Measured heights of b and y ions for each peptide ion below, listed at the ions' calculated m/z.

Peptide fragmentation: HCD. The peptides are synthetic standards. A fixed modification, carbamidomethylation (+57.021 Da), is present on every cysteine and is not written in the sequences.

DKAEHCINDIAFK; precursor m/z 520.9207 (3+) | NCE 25
147.1128|16 [y1]
244.1292|8 [b2]
291.1375|14 [b5^2]
294.1812|13 [y2]
315.1663|3 [b3]
365.2183|8 [y3]
371.1529|25 [b6^2]
427.6949|15 [b7^2]
478.3024|12 [y4]
484.7164|4 [b8^2]
490.7471|15 [y8^2]
542.2299|43 [b9^2]
559.2766|16 [y9^2]
581.2678|17 [b5]
593.3293|9 [y5]
598.7719|12 [b10^2]
634.2904|21 [b11^2]
659.3165|100 [y11^2]
707.3723|39 [y6]
741.2985|5 [b6]
820.4564|17 [y7]
980.4870|8 [y8]

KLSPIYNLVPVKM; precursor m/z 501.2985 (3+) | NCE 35
150.0583|2 [y1]
237.6409|16 [y4^2]
242.1863|4 [b2]
278.1533|68 [y2]
287.1751|1 [y5^2]
329.2183|8 [b3]
351.7129|2 [b6^2]
377.2217|7 [y3]
408.7343|3 [b7^2]
426.2711|5 [b4]
465.2764|3 [b8^2]
474.2745|100 [y4]
539.3552|40 [b5]
573.3429|19 [y5]
587.3386|1 [y10^2]
686.4269|3 [y6]
702.4185|20 [b6]
816.4614|40 [b7]
929.5455|23 [b8]
963.5332|1 [y8]
1028.6139|1 [b9]

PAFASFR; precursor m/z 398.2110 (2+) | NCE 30
169.0972|46 [b2]
175.1190|11 [y1]
316.1656|5 [b3]
322.1874|3 [y2]
387.2027|1 [b4]
409.2194|13 [y3]
480.2565|33 [y4]
627.3250|100 [y5]
698.3621|93 [y6]

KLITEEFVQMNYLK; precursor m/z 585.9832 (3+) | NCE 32
147.1128|28 [y1]
242.1863|6 [b2]
260.1969|26 [y2]
334.6754|1 [y5^2]
355.2704|17 [b3]
357.7053|1 [b6^2]
398.7047|4 [y6^2]
423.2602|19 [y3]
448.2390|3 [y7^2]
456.3181|6 [b4]
537.3031|30 [y4]
585.3607|22 [b5]
586.2944|57 [y9^2]
667.3447|13 [b11^2]
668.3436|71 [y5]
714.4033|84 [b6]
748.8763|1 [b12^2]
796.4022|100 [y6]
861.4716|88 [b7]
895.4706|26 [y7]
960.5400|16 [b8]
1042.5391|5 [y8]
1088.5986|4 [b9]

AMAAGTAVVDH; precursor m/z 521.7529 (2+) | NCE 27
156.0768|99 [y1]
203.0849|97 [b2]
271.1037|19 [y2]
274.1220|77 [b3]
345.1591|14 [b4]
370.1721|20 [y3]
420.7141|9 [y9^2]
469.2405|20 [y4]
486.2344|9 [y10^2]
540.2776|24 [y5]
641.3253|16 [y6]
698.3468|74 [y7]
769.3839|63 [y8]
840.4210|100 [y9]

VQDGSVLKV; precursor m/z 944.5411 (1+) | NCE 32
228.1343|92 [b2]
246.1812|83 [y2]
343.1612|41 [b3]
359.2653|62 [y3]
400.1827|25 [b4]
458.3337|30 [y4]
487.2147|100 [b5]
545.3657|17 [y5]
586.2831|76 [b6]
602.3872|69 [y6]
699.3672|30 [b7]
717.4141|49 [y7]
827.4622|23 [b8]
845.4727|47 [y8]

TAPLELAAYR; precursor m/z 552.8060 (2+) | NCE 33
173.0921|14 [b2]
175.1190|11 [y1]
270.1448|4 [b3]
338.1823|3 [y2]
383.2289|1 [b4]
409.2194|11 [y3]
418.2372|1 [y7^2]
466.7636|100 [y8^2]
480.2565|25 [y4]
502.2822|2 [y9^2]
512.2715|1 [b5]
593.3406|29 [y5]
722.3832|59 [y6]
835.4672|25 [y7]
932.5200|28 [y8]

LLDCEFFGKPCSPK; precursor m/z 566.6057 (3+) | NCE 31
147.1128|19 [y1]
227.1754|24 [b2]
244.1656|20 [y2]
331.1976|7 [y3]
342.2024|3 [b3]
387.2024|2 [y7^2]
460.7366|5 [y8^2]
534.2708|15 [y9^2]
588.2810|42 [y5]
598.7921|8 [y10^2]
678.8074|27 [y11^2]
716.3760|6 [y6]
727.8258|5 [b12^2]
736.3209|100 [y12^2]
773.3975|26 [y7]
792.8629|37 [y13^2]
920.4658|16 [y8]
1067.5343|11 [y9]
1196.5769|3 [y10]

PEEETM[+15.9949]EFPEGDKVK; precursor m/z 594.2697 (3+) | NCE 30
147.1128|12 [y1]
227.1026|15 [b2]
246.1812|2 [y2]
356.1452|6 [b3]
374.2762|4 [y3]
386.7136|44 [y7^2]
460.2478|8 [y8^2]
485.1878|9 [b4]
546.3246|10 [y5]
586.2355|10 [b5]
675.3672|10 [y6]
713.3320|3 [y12^2]
733.2709|10 [b6]
772.4199|100 [y7]
777.8533|6 [y13^2]
842.3746|6 [y14^2]
862.3135|37 [b7]
919.4883|6 [y8]
1009.3819|5 [b8]

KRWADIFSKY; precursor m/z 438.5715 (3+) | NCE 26
182.0812|61 [y1]
271.6635|6 [b4^2]
272.6419|16 [y4^2]
285.2033|3 [b2]
310.1761|17 [y2]
329.1770|72 [b5^2]
385.7190|22 [b6^2]
397.2082|42 [y3]
459.2532|6 [b7^2]
502.7693|11 [b8^2]
542.3198|8 [b4]
544.2766|100 [y4]
566.8167|35 [b9^2]
593.3062|11 [y9^2]
657.3467|60 [b5]
657.3607|60 [y5]
770.4308|15 [b6]
772.3876|7 [y6]
917.4992|18 [b7]
1004.5312|10 [b8]

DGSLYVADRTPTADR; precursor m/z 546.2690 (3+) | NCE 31
173.0557|7 [b2]
175.1190|9 [y1]
260.0877|19 [b3]
280.1454|1 [y5^2]
290.1459|1 [y2]
361.1830|1 [y3]
373.1718|3 [b4]
408.7198|10 [y7^2]
462.2307|1 [y4]
466.2332|5 [y8^2]
501.7518|32 [y9^2]
536.2351|1 [b5]
551.2860|61 [y10^2]
559.2834|5 [y5]
632.8177|100 [y11^2]
660.3311|2 [y6]
689.3597|26 [y12^2]
706.3406|1 [b7]
732.8757|10 [y13^2]
761.3864|1 [y14^2]
977.4687|1 [b9]
1078.5164|1 [b10]

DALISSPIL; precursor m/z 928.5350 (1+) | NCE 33
187.0713|28 [b2]
245.1860|12 [y2]
300.1554|100 [b3]
342.2387|64 [y3]
413.2395|15 [b4]
429.2708|14 [y4]
500.2715|3 [b5]
516.3028|2 [y5]
587.3035|3 [b6]
684.3563|1 [b7]